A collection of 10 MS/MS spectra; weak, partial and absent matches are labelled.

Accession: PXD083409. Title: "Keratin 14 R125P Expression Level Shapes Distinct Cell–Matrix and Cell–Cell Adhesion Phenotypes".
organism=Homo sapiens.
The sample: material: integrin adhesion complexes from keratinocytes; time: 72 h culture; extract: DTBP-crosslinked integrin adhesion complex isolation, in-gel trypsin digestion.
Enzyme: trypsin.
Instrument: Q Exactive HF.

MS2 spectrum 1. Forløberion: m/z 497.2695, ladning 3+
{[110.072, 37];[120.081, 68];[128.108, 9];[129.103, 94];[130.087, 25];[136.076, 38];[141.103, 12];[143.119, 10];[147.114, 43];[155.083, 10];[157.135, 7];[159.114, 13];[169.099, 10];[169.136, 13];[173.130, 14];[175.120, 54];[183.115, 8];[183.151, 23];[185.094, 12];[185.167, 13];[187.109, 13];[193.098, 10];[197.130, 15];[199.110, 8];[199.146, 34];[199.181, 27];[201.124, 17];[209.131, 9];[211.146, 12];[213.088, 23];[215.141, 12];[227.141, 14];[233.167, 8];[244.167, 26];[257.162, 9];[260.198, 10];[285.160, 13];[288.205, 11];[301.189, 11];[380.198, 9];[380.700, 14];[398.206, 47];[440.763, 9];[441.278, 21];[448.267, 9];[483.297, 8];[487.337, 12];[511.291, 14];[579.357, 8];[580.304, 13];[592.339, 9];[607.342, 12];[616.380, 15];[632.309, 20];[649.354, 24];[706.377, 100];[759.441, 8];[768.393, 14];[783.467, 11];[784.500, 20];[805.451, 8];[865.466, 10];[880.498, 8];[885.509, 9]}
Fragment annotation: 147.114 = y1 +K; 260.198 = y2 +I; 592.339 = y6; 649.354 = y7 +G; 706.377 = y8 +G; 805.451 = y9 +V; 227.141 = b2 +(ac)-AI; 398.206 = b5 +GGG; 511.291 = b6 +L; 129.103 = y1-H2O; 130.087 = y1-NH3; 209.131 = b2-H2O; 380.198 = b5-H2O; 199.146 = a2; 483.297 = a6; 285.160 = int IGGG
Assignment: (ac)-AIGGGLSSVGGGSSTIK
Reliability: fairly confident
Bonds covered: 9 of 16; Observed mass: 1488.787 Da

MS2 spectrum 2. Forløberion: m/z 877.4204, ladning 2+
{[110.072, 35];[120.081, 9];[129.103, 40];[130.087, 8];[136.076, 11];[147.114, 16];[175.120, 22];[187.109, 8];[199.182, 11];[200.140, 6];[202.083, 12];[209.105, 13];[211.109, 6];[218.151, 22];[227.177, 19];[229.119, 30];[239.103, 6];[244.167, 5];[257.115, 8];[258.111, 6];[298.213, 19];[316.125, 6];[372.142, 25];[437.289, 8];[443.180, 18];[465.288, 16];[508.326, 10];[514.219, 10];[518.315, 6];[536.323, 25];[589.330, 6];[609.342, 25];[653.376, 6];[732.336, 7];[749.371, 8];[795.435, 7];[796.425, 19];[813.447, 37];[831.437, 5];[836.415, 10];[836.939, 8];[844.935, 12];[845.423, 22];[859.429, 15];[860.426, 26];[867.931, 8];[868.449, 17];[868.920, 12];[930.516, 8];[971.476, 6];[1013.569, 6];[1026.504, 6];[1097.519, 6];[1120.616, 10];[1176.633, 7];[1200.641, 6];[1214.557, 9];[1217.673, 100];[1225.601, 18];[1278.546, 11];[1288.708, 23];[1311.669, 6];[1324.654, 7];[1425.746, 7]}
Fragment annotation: 147.114 = y1 +K; 218.151 = y2 +A; 1311.669 = y11; 749.371 = y13^2+ +DA; 257.115 = b2 +(ac)-DV; 372.142 = b3 +D; 443.180 = b4 +A; 514.219 = b5 +A; 129.103 = y1-H2O; 130.087 = y1-NH3; 200.140 = y2-H2O; 1013.569 = y9-CH4SO; 1176.633 = y10-CH4SO; 239.103 = b2-H2O; 229.119 = a2; 845.423 = p-CH4SO^2+; 258.111 = int DAA; 136.076 = imm Y
Assignment: (ac)-DVDAAYM(ox)NKVELEAK
Reliability: fairly confident
Bonds covered: 6 of 14; Observed mass: 1752.826 Da

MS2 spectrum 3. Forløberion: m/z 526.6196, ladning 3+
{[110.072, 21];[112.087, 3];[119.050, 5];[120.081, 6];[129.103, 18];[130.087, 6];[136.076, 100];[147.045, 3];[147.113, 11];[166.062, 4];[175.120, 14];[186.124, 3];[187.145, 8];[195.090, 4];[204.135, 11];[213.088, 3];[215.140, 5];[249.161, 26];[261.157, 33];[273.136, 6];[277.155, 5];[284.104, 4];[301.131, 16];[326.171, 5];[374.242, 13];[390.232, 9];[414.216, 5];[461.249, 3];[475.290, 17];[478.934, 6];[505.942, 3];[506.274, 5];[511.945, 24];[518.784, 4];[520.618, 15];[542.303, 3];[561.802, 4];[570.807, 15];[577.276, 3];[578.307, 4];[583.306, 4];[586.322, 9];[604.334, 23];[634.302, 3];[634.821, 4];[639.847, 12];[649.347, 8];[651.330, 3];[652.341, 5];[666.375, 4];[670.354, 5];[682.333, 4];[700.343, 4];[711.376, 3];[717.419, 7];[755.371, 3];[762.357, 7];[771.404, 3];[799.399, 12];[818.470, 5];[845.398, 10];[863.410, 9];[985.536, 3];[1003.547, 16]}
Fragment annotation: 175.120 = y1 +R; 666.375 = y5; 390.232 = y6^2+ +I; 518.784 = y8^2+ +QE; 583.306 = y9^2+ +E; 639.847 = y10^2+ +L; 478.934 = y11^3+ +R; 542.303 = b4; 670.354 = b5 +Q; 799.399 = b6 +E; 578.307 = y4-NH3; 649.347 = y5-NH3; 652.341 = b5-H2O; 771.404 = a6; 520.618 = p-H2O^3+; 112.087 = imm R-NH3; 136.076 = imm Y
Assignment: (ac)-TRLEQEIATYRR
Reliability: fairly confident
Bonds covered: 8 of 11; Observed mass: 1576.837 Da

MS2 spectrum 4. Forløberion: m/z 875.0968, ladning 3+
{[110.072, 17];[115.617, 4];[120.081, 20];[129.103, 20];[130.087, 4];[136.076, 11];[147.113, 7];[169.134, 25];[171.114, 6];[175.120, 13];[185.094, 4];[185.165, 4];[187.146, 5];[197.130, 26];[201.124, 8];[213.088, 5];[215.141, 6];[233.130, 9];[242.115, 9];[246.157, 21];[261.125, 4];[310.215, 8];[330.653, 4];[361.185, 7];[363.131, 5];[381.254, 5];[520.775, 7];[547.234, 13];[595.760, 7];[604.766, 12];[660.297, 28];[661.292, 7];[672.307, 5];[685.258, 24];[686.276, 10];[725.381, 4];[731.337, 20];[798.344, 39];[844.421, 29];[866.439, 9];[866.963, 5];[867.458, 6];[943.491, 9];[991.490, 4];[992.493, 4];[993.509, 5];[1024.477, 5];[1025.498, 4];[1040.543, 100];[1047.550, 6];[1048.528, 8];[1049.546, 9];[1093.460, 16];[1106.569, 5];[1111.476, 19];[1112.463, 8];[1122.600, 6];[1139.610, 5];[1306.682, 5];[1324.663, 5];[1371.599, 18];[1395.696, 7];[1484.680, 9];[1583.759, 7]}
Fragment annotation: 175.120 = y1 +R; 246.157 = y2 +A; 361.185 = y3 +D; 660.297 = y6 +PSD; 330.653 = y6^2+; 731.337 = y7 +A; 844.421 = y8 +I; 943.491 = y9 +V; 1040.543 = y10 +P; 520.775 = y10^2+; 1139.610 = y11 +V; 685.258 = b5; 798.344 = b6 +I; 1111.476 = b9 +PES; 604.766 = b10^2+ +P; 1371.599 = b11 +Y; 1484.680 = b12 +L; 1583.759 = b13 +V; 1093.460 = b9-H2O; 547.234 = b9-H2O^2+; 595.760 = b10-H2O^2+; 169.134 = int VP-CO; 185.094 = int SP; 197.130 = int VP; 233.130 = int PY-CO; 261.125 = int PY; 310.215 = int LVP; 381.254 = int PVIA; 110.072 = imm H; 120.081 = imm F; 136.076 = imm Y
Assignment: (ac)-FNDEHIPESPYLVPVIAPSDDAR
Reliability: leaning
Observed mass: 2622.269 Da

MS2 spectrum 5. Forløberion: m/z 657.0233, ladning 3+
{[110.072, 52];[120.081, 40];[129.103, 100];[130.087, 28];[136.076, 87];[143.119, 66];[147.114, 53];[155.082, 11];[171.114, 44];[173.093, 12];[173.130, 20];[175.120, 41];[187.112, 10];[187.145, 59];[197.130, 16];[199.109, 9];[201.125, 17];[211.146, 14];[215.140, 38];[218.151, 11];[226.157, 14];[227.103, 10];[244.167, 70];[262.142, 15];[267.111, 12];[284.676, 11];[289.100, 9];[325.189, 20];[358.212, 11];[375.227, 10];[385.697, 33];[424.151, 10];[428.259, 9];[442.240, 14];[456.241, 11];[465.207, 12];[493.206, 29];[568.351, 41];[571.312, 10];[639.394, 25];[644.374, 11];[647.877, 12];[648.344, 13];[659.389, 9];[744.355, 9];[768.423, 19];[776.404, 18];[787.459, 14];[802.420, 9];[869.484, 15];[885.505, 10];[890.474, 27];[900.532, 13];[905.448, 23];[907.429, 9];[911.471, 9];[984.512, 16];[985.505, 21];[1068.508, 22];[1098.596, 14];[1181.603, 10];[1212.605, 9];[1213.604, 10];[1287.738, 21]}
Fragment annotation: 147.114 = y1 +K; 262.142 = y2 +D; 375.227 = y3 +I; 776.404 = y6 +C(cam)QL; 905.448 = y7 +E; 1068.508 = y8 +Y; 1181.603 = y9 +L; 129.103 = b2^2+ +KK; 659.389 = b6; 787.459 = b7 +Q; 900.532 = b8 +L; 911.471 = b15^2+; 130.087 = y1-NH3; 136.076 = imm Y
Assignment: KKVTAMQLYEC(cam)QLIDK isolated at M+1
Reliability: fairly confident
Bonds covered: 9 of 15; Observed mass: 1968.048 Da (M+1 peak)

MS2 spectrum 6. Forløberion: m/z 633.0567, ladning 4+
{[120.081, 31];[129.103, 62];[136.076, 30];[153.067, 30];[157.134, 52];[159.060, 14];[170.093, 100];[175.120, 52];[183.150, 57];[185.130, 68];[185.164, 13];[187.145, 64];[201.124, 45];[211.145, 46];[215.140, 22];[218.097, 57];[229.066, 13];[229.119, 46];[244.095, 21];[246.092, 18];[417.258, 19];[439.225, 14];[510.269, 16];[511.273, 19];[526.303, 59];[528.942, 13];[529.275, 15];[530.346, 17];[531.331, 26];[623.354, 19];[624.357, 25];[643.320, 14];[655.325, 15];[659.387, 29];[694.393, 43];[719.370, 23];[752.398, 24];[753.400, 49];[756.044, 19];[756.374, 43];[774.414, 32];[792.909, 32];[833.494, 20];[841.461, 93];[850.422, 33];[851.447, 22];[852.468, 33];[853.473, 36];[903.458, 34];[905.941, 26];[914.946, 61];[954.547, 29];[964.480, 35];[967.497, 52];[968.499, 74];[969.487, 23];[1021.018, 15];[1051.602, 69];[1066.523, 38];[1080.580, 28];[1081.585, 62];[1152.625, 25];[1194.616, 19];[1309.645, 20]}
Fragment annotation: none made
Assignment: no reliable match
Observed mass: 2528.198 Da

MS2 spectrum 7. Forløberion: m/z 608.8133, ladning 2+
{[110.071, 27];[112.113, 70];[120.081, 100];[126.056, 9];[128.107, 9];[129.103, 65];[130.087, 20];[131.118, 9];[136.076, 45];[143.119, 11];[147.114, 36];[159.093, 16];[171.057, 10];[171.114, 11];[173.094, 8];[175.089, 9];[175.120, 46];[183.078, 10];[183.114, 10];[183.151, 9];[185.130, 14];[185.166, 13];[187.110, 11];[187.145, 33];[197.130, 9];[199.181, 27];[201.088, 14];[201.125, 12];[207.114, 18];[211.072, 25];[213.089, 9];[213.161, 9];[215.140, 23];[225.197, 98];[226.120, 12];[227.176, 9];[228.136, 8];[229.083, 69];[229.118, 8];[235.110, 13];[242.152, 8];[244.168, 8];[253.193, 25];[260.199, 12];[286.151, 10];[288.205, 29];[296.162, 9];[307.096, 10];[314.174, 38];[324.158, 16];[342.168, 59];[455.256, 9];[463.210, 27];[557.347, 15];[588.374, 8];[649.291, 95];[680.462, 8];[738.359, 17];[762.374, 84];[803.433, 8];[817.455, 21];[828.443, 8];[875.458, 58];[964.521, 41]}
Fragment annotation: 175.120 = y1 +R; 463.210 = y3 +C(cam)Q; 649.291 = y4 +W; 762.374 = y5 +L; 875.458 = y6 +L; 229.083 = b2 +(ac)-EG; 342.168 = b3 +L; 455.256 = b4 +L; 286.151 = y2-NH3; 211.072 = b2-H2O; 324.158 = b3-H2O; 201.088 = a2; 314.174 = a3; 159.093 = imm W
Assignment: (ac)-EGLLLWC(cam)QR
Reliability: leaning
Observed mass: 1215.612 Da

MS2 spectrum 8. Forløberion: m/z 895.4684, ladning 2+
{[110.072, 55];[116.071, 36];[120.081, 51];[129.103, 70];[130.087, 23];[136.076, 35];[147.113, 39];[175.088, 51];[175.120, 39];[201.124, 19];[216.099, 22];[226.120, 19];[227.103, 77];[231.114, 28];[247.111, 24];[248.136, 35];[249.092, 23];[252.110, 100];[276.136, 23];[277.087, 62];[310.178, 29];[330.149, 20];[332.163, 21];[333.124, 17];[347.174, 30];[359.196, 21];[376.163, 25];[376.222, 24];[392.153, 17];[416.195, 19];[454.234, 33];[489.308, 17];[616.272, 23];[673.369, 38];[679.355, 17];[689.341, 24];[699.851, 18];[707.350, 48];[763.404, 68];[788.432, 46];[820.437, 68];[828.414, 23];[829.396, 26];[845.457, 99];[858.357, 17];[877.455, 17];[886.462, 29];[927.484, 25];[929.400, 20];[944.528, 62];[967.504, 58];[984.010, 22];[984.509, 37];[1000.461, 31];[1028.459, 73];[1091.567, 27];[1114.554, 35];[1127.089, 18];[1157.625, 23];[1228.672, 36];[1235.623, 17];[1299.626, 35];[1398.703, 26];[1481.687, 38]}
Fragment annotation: 147.113 = y1 +K; 376.222 = y3 +QT; 489.308 = y4 +I; 788.432 = y6 +PW(ox); 845.457 = y7 +G; 944.528 = y8 +V; 1157.625 = y10 +NV; 1228.672 = y11 +A; 276.136 = b2 +QF; 347.174 = b3 +A; 129.103 = y1-H2O; 130.087 = y1-NH3; 359.196 = y3-NH3; 673.369 = y5-H2O; 330.149 = b3-NH3; 416.195 = b4-H2O; 616.272 = b6-NH3; 828.414 = b8-H2O; 829.396 = b8-NH3; 927.484 = b9-H2O; 984.509 = b10-H2O; 248.136 = a2; 886.462 = p-H2O^2+; 120.081 = imm F
Assignment: QFASQANVVGPW(ox)IQTK
Reliability: leaning
Other candidates: QFASQANVVGP(ox)WIQTK [doubtful]
Observed mass: 1788.922 Da

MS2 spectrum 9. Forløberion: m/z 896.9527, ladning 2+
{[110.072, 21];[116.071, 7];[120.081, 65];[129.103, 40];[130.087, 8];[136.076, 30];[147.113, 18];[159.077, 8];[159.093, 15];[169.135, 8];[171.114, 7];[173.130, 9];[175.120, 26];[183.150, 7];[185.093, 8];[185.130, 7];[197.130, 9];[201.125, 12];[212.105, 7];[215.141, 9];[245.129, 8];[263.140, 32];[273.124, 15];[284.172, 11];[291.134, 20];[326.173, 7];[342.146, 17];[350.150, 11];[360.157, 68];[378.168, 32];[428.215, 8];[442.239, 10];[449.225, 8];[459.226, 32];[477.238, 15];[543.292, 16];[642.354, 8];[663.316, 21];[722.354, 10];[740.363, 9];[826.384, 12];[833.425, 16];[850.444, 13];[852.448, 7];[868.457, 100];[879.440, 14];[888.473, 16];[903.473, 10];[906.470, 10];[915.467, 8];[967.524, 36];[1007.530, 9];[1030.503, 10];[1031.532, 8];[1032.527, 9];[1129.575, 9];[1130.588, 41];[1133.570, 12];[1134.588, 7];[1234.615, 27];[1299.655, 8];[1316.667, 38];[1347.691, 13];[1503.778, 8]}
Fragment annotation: 147.113 = y1 +K; 284.172 = y2 +H; 442.239 = y4 +GT; 543.292 = y5 +T; 642.354 = y6 +V; 868.457 = y8 +PE; 967.524 = y9 +V; 1130.588 = y10 +Y; 1316.667 = y11 +W; 291.134 = b2 +(ac)-TF; 378.168 = b3 +S; 477.238 = b4 +V; 663.316 = b5 +W; 826.384 = b6 +Y; 129.103 = y1-H2O; 130.087 = y1-NH3; 850.444 = y8-H2O; 1299.655 = y11-NH3; 273.124 = b2-H2O; 360.157 = b3-H2O; 459.226 = b4-H2O; 116.071 = a1; 263.140 = a2; 159.077 = int TG; 169.135 = int VP-CO; 173.130 = int VT-CO; 197.130 = int VP; 201.125 = int VT; 326.173 = int VPE; 350.150 = int WY; 110.072 = imm H; 120.081 = imm F; 136.076 = imm Y; 159.093 = imm W
Assignment: (ac)-TFSVWYVPEVTGTHK
Reliability: fairly confident
Bonds covered: 11 of 14; Observed mass: 1791.891 Da

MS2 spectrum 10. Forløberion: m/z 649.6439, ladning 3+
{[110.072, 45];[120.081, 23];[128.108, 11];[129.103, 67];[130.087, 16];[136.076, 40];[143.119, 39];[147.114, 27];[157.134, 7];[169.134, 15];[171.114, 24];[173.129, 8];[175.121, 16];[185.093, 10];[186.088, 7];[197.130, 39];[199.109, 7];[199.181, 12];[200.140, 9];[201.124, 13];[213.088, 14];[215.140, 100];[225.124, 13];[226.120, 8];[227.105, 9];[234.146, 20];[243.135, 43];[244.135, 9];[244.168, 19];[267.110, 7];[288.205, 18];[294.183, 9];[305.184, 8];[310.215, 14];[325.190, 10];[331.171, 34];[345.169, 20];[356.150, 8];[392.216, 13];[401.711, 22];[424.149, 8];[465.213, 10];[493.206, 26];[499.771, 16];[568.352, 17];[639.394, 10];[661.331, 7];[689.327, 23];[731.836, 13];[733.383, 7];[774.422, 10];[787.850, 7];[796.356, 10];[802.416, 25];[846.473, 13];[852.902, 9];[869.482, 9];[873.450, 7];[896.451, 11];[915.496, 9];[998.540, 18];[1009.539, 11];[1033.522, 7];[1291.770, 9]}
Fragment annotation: 147.114 = y1 +K; 234.146 = y2 +S; 305.184 = y3 +A; 392.216 = y4 +S; 733.383 = y7 +NNL; 896.451 = y8 +Y; 731.836 = y13^2+; 796.356 = y14^2+ +E; 852.902 = y15^2+ +L; 243.135 = b2 +(ac)-SL; 129.103 = y1-H2O; 130.087 = y1-NH3; 787.850 = y14-NH3^2+; 225.124 = b2-H2O; 215.140 = a2; 110.072 = imm H; 136.076 = imm Y
Assignment: (ac)-SLLEGQEDHYNNLSASK
Reliability: fairly confident
Bonds covered: 9 of 16; Observed mass: 1945.910 Da